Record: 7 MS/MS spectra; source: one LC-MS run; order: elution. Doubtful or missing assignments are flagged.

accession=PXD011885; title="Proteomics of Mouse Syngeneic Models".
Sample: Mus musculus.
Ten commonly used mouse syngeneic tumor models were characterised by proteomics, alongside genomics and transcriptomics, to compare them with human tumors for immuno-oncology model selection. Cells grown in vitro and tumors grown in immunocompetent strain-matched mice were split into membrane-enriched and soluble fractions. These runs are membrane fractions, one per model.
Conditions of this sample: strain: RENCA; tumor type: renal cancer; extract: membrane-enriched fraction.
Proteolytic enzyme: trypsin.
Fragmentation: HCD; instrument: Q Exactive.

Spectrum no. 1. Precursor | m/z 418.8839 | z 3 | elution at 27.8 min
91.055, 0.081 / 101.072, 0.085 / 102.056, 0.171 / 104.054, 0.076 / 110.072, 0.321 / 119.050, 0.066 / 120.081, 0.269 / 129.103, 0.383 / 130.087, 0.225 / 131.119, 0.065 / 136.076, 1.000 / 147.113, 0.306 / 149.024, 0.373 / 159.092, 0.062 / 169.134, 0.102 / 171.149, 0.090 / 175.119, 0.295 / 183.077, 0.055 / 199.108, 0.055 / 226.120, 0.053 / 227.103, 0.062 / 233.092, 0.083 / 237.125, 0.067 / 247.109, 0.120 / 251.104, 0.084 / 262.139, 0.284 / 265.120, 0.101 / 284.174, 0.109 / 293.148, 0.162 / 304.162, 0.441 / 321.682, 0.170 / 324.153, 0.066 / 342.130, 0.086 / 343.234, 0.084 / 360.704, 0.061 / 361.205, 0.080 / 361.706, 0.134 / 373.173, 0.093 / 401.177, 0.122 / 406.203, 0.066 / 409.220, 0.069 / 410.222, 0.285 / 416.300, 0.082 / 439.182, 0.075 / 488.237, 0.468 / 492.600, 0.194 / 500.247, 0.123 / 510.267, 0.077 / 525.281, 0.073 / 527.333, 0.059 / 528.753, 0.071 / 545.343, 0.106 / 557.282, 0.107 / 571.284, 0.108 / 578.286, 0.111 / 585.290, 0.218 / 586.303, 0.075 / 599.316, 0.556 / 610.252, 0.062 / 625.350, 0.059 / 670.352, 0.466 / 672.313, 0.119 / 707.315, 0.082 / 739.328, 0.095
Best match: VVREDAPPEDK
Certainty: firm, 99%
Assigned peaks:
91.055, 0.081 ? / 101.072, 0.085 ? / 102.056, 0.171 immonium E / 104.054, 0.076 ? / 110.072, 0.321 ? / 119.050, 0.066 ? / 120.081, 0.269 ? / 129.103, 0.383 y1-H2O / 130.087, 0.225 y1-NH3 / 131.119, 0.065 ? / 136.076, 1.000 ? / 147.113, 0.306 y1 / 149.024, 0.373 ? / 159.092, 0.062 ? / 169.134, 0.102 ? / 171.149, 0.090 a2 / 175.119, 0.295 ? / 183.077, 0.055 ? / 199.108, 0.055 ? / 226.120, 0.053 ? / 227.103, 0.062 ? / 233.092, 0.083 ? / 237.125, 0.067 ? / 247.109, 0.120 ? / 251.104, 0.084 ? / 262.139, 0.284 y2 / 265.120, 0.101 ? / 284.174, 0.109 ? / 293.148, 0.162 y5 2+ / 304.162, 0.441 ? / 321.682, 0.170 ? / 324.153, 0.066 internal PPE / 342.130, 0.086 internal PED / 343.234, 0.084 ? / 360.704, 0.061 ? / 361.205, 0.080 ? / 361.706, 0.134 ? / 373.173, 0.093 y3-H2O / 401.177, 0.122 internal RED / 406.203, 0.066 ? / 409.220, 0.069 ? / 410.222, 0.285 ? / 416.300, 0.082 ? / 439.182, 0.075 internal PPED / 488.237, 0.468 y4 / 492.600, 0.194 ? / 500.247, 0.123 internal VRED / 510.267, 0.077 ? / 525.281, 0.073 ? / 527.333, 0.059 ? / 528.753, 0.071 y9 2+ / 545.343, 0.106 ? / 557.282, 0.107 ? / 571.284, 0.108 ? / 578.286, 0.111 y10 2+ / 585.290, 0.218 y5 / 586.303, 0.075 ? / 599.316, 0.556 b5 / 610.252, 0.062 ? / 625.350, 0.059 ? / 670.352, 0.466 b6 / 672.313, 0.119 ? / 707.315, 0.082 ? / 739.328, 0.095 ?

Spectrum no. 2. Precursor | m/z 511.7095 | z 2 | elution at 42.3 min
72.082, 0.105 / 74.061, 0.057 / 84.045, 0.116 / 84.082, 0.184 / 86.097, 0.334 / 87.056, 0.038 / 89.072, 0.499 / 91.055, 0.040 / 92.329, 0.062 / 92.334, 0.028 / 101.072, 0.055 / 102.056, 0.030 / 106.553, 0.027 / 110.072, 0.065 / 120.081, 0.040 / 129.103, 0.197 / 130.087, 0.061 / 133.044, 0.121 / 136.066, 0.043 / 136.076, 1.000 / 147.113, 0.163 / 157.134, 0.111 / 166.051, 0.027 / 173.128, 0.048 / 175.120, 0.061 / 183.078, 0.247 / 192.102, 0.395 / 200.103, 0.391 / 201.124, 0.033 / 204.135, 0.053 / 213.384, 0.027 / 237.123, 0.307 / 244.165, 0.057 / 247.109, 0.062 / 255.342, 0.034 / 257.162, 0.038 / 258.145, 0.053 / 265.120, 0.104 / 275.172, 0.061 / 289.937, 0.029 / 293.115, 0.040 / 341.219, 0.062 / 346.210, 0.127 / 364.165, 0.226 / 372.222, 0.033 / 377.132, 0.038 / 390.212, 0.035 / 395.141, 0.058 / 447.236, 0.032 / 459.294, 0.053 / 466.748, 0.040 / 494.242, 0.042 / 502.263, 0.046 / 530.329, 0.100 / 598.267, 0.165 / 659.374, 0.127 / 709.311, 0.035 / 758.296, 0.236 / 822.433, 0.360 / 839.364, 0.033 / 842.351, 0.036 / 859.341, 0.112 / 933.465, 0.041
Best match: YTC(+57.02)SFC(+57.02)GK
Certainty: firm, 99%
Assigned peaks:
72.082, 0.105 ? / 74.061, 0.057 immonium T / 84.045, 0.116 ? / 84.082, 0.184 immonium K-NH3 / 86.097, 0.334 ? / 87.056, 0.038 ? / 89.072, 0.499 ? / 91.055, 0.040 ? / 92.329, 0.062 ? / 92.334, 0.028 ? / 101.072, 0.055 ? / 102.056, 0.030 ? / 106.553, 0.027 ? / 110.072, 0.065 ? / 120.081, 0.040 immonium F / 129.103, 0.197 y1-H2O / 130.087, 0.061 y1-NH3 / 133.044, 0.121 immonium C(cam) / 136.066, 0.043 ? / 136.076, 1.000 immonium Y / 147.113, 0.163 y1 / 157.134, 0.111 ? / 166.051, 0.027 ? / 173.128, 0.048 ? / 175.120, 0.061 ? / 183.078, 0.247 ? / 192.102, 0.395 ? / 200.103, 0.391 ? / 201.124, 0.033 ? / 204.135, 0.053 y2 / 213.384, 0.027 ? / 237.123, 0.307 a2 / 244.165, 0.057 ? / 247.109, 0.062 b2-H2O / 255.342, 0.034 ? / 257.162, 0.038 ? / 258.145, 0.053 ? / 265.120, 0.104 b2 / 275.172, 0.061 ? / 289.937, 0.029 ? / 293.115, 0.040 ? / 341.219, 0.062 ? / 346.210, 0.127 ? / 364.165, 0.226 y3 / 372.222, 0.033 ? / 377.132, 0.038 ? / 390.212, 0.035 ? / 395.141, 0.058 internal C(+57.02)SF / 447.236, 0.032 ? / 459.294, 0.053 ? / 466.748, 0.040 ? / 494.242, 0.042 ? / 502.263, 0.046 ? / 530.329, 0.100 ? / 598.267, 0.165 y5 / 659.374, 0.127 ? / 709.311, 0.035 ? / 758.296, 0.236 y6 / 822.433, 0.360 ? / 839.364, 0.033 ? / 842.351, 0.036 ? / 859.341, 0.112 y7 / 933.465, 0.041 ?
Probable co-eluting peptide: AQYEALAQK (2+, m/z 511.27): b2 200.103, y2 275.172, y3 346.210, y4 459.294, y5 530.329, y6 659.374, y7 822.433

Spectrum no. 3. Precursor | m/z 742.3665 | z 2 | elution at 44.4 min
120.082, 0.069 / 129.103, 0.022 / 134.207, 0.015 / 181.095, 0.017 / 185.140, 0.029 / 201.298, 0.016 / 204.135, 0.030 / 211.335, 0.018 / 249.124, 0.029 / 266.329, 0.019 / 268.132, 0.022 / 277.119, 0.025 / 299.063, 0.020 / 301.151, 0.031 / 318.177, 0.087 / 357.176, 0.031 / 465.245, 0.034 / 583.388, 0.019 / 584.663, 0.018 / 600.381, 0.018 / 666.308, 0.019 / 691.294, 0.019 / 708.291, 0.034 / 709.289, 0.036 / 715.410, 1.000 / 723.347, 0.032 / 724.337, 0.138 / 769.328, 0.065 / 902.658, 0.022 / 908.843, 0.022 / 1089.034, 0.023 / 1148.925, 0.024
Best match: KIASISDVC(+57.02)ESM(+15.99)K
Certainty: tentative, 60%
Also possible: none of these (tentative, 40%)
Assigned peaks:
120.082, 0.069 ? / 129.103, 0.022 y1-H2O / 134.207, 0.015 ? / 181.095, 0.017 ? / 185.140, 0.029 ? / 201.298, 0.016 ? / 204.135, 0.030 ? / 211.335, 0.018 ? / 249.124, 0.029 ? / 266.329, 0.019 ? / 268.132, 0.022 ? / 277.119, 0.025 y2-NH3 / 299.063, 0.020 ? / 301.151, 0.031 ? / 318.177, 0.087 ? / 357.176, 0.031 ? / 465.245, 0.034 ? / 583.388, 0.019 ? / 584.663, 0.018 ? / 600.381, 0.018 b6 / 666.308, 0.019 ? / 691.294, 0.019 ? / 708.291, 0.034 ? / 709.289, 0.036 ? / 715.410, 1.000 b7 / 723.347, 0.032 ? / 724.337, 0.138 ? / 769.328, 0.065 y6 / 902.658, 0.022 ? / 908.843, 0.022 ? / 1089.034, 0.023 ? / 1148.925, 0.024 ?

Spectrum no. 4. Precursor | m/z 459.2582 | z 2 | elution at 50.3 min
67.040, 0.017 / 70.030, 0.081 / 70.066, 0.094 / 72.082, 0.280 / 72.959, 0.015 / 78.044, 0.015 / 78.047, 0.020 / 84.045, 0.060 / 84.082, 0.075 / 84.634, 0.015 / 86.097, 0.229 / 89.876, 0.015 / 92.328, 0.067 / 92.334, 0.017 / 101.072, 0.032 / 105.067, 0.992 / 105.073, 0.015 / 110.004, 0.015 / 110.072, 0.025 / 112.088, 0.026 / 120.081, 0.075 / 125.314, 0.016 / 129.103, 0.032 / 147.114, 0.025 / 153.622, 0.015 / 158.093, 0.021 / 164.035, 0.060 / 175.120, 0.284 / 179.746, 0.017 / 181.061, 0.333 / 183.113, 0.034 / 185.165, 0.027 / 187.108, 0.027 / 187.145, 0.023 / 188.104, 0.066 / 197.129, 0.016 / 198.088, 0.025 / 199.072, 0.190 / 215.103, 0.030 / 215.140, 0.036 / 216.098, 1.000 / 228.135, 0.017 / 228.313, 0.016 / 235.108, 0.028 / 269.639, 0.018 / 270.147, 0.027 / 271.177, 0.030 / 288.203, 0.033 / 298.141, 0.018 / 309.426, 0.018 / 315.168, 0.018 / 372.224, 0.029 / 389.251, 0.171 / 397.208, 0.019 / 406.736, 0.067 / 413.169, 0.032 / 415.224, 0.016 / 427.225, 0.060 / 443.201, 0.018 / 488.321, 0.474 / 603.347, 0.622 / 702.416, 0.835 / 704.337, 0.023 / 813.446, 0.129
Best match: SQVDVTLR
Certainty: firm, 99%
Assigned peaks:
67.040, 0.017 ? / 70.030, 0.081 ? / 70.066, 0.094 ? / 72.082, 0.280 immonium V / 72.959, 0.015 ? / 78.044, 0.015 ? / 78.047, 0.020 ? / 84.045, 0.060 immonium Q-NH3 / 84.082, 0.075 ? / 84.634, 0.015 ? / 86.097, 0.229 immonium L/I / 89.876, 0.015 ? / 92.328, 0.067 ? / 92.334, 0.017 ? / 101.072, 0.032 immonium Q / 105.067, 0.992 ? / 105.073, 0.015 ? / 110.004, 0.015 ? / 110.072, 0.025 ? / 112.088, 0.026 immonium R-NH3 / 120.081, 0.075 ? / 125.314, 0.016 ? / 129.103, 0.032 ? / 147.114, 0.025 ? / 153.622, 0.015 ? / 158.093, 0.021 y1-NH3 / 164.035, 0.060 ? / 175.120, 0.284 y1 / 179.746, 0.017 ? / 181.061, 0.333 ? / 183.113, 0.034 ? / 185.165, 0.027 ? / 187.108, 0.027 internal VD-CO / 187.145, 0.023 internal TL-CO / 188.104, 0.066 a2 / 197.129, 0.016 internal TL-H2O / 198.088, 0.025 b2-H2O / 199.072, 0.190 b2-NH3 / 215.103, 0.030 internal VD / 215.140, 0.036 internal TL / 216.098, 1.000 b2 / 228.135, 0.017 internal QV / 228.313, 0.016 ? / 235.108, 0.028 ? / 269.639, 0.018 ? / 270.147, 0.027 ? / 271.177, 0.030 y2-NH3 / 288.203, 0.033 y2 / 298.141, 0.018 b3-NH3 / 309.426, 0.018 ? / 315.168, 0.018 b3 / 372.224, 0.029 y3-NH3 / 389.251, 0.171 y3 / 397.208, 0.019 ? / 406.736, 0.067 y7-H2O 2+ / 413.169, 0.032 b4-NH3 / 415.224, 0.016 ? / 427.225, 0.060 ? / 443.201, 0.018 ? / 488.321, 0.474 y4 / 603.347, 0.622 y5 / 702.416, 0.835 y6 / 704.337, 0.023 ? / 813.446, 0.129 y7-NH3

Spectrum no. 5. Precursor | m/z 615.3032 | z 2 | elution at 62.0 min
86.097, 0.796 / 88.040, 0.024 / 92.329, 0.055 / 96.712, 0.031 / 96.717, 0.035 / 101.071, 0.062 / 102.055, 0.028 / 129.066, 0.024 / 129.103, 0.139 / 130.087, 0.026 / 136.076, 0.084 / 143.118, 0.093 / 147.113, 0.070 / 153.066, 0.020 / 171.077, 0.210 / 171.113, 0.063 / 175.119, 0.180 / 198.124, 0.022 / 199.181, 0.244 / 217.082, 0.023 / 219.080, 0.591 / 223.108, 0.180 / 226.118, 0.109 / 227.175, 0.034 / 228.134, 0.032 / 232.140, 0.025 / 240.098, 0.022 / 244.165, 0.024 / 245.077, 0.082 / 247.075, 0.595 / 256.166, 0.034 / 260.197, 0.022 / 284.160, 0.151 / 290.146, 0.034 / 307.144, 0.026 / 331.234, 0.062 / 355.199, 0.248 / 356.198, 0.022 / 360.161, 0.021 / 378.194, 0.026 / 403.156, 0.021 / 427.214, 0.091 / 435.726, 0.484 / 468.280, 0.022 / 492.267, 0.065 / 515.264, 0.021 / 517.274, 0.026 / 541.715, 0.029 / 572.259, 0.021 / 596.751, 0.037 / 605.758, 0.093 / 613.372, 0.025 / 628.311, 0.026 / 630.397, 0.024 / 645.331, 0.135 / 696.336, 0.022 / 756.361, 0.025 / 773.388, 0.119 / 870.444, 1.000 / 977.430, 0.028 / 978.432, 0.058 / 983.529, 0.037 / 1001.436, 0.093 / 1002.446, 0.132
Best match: DMLPQQNIDR
Certainty: firm, 99%
Assigned peaks:
86.097, 0.796 immonium L/I / 88.040, 0.024 a1 / 92.329, 0.055 ? / 96.712, 0.031 ? / 96.717, 0.035 ? / 101.071, 0.062 immonium Q / 102.055, 0.028 ? / 129.066, 0.024 ? / 129.103, 0.139 ? / 130.087, 0.026 ? / 136.076, 0.084 ? / 143.118, 0.093 ? / 147.113, 0.070 ? / 153.066, 0.020 ? / 171.077, 0.210 ? / 171.113, 0.063 ? / 175.119, 0.180 y1 / 198.124, 0.022 internal PQ-CO / 199.181, 0.244 ? / 217.082, 0.023 ? / 219.080, 0.591 a2 / 223.108, 0.180 ? / 226.118, 0.109 internal PQ / 227.175, 0.034 ? / 228.134, 0.032 internal NI / 232.140, 0.025 ? / 240.098, 0.022 ? / 244.165, 0.024 ? / 245.077, 0.082 ? / 247.075, 0.595 b2 / 256.166, 0.034 ? / 260.197, 0.022 ? / 284.160, 0.151 ? / 290.146, 0.034 y2 / 307.144, 0.026 ? / 331.234, 0.062 ? / 355.199, 0.248 ? / 356.198, 0.022 ? / 360.161, 0.021 b3 / 378.194, 0.026 y6-H2O 2+ / 403.156, 0.021 ? / 427.214, 0.091 y7-NH3 2+ / 435.726, 0.484 y7 2+ / 468.280, 0.022 ? / 492.267, 0.065 y8 2+ / 515.264, 0.021 ? / 517.274, 0.026 y4 / 541.715, 0.029 ? / 572.259, 0.021 ? / 596.751, 0.037 ? / 605.758, 0.093 ? / 613.372, 0.025 ? / 628.311, 0.026 y5-NH3 / 630.397, 0.024 ? / 645.331, 0.135 y5 / 696.336, 0.022 internal PQQNID / 756.361, 0.025 y6-NH3 / 773.388, 0.119 y6 / 870.444, 1.000 y7 / 977.430, 0.028 ? / 978.432, 0.058 ? / 983.529, 0.037 y8 / 1001.436, 0.093 ? / 1002.446, 0.132 ?

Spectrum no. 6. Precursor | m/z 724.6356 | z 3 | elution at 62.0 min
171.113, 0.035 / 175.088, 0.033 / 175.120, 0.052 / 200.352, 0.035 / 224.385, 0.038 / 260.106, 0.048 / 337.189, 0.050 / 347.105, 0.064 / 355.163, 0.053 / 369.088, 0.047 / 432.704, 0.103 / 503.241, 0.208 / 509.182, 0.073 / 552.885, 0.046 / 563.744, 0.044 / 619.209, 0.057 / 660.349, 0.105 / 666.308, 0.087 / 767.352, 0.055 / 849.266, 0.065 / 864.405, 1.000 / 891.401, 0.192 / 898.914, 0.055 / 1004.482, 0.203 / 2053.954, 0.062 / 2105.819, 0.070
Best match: VC(+57.02)DEDQSNC(+57.02)TVPTYPAC(+57.02)R
Certainty: good, 90%
Assigned peaks:
171.113, 0.035 ? / 175.088, 0.033 ? / 175.120, 0.052 y1 / 200.352, 0.035 ? / 224.385, 0.038 ? / 260.106, 0.048 b2 / 337.189, 0.050 ? / 347.105, 0.064 ? / 355.163, 0.053 ? / 369.088, 0.047 ? / 432.704, 0.103 y7 2+ / 503.241, 0.208 y4 / 509.182, 0.073 ? / 552.885, 0.046 ? / 563.744, 0.044 ? / 619.209, 0.057 b5 / 660.349, 0.105 ? / 666.308, 0.087 y5 / 767.352, 0.055 y6 / 849.266, 0.065 ? / 864.405, 1.000 y7 / 891.401, 0.192 ? / 898.914, 0.055 ? / 1004.482, 0.203 ? / 2053.954, 0.062 ? / 2105.819, 0.070 ?

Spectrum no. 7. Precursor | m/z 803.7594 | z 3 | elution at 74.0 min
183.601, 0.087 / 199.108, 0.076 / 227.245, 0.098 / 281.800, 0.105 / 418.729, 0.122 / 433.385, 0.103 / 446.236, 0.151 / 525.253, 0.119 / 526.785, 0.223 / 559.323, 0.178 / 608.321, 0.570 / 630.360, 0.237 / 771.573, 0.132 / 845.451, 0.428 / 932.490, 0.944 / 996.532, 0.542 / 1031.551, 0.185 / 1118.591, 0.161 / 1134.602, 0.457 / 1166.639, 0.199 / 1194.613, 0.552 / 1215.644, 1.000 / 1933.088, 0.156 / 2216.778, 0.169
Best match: AAPPRPGTFTPTPSVSSQALSSPR
Certainty: good, 90%
Assigned peaks:
183.601, 0.087 ? / 199.108, 0.076 internal TP / 227.245, 0.098 ? / 281.800, 0.105 ? / 418.729, 0.122 ? / 433.385, 0.103 ? / 446.236, 0.151 y4 / 525.253, 0.119 ? / 526.785, 0.223 ? / 559.323, 0.178 y5 / 608.321, 0.570 y12 2+ / 630.360, 0.237 y6 / 771.573, 0.132 ? / 845.451, 0.428 y8 / 932.490, 0.944 y9 / 996.532, 0.542 b10 / 1031.551, 0.185 y10 / 1118.591, 0.161 y11 / 1134.602, 0.457 ? / 1166.639, 0.199 a12 / 1194.613, 0.552 b12 / 1215.644, 1.000 y12 / 1933.088, 0.156 ? / 2216.778, 0.169 ?